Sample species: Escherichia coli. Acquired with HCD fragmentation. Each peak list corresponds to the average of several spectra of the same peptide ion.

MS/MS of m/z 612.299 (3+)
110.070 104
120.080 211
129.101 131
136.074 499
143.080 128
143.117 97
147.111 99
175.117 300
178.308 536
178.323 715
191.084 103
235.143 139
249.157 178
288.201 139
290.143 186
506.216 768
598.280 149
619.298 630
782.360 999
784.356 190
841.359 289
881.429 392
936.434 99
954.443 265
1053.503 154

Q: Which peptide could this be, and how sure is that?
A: SPQDGLAN[+0.9840]GIVYISEDR (99%)

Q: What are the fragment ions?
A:
136.07,immonium Y
175.12,y1
290.14,y2
506.22,y4
598.28,b6
619.30,y5
782.36,y6
841.36,b9
881.43,y7
936.43,b10-H2O
954.44,b10
1053.50,b11

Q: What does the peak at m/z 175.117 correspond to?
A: The peak at m/z 175.117 belongs to y1, i.e. the last residue (R), charge 1+.

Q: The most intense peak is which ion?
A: That's y6 at m/z 782.360, in other words the last 6 residues (YISEDR), charge 1+.

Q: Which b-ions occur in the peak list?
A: b6, b9, b10 and b11.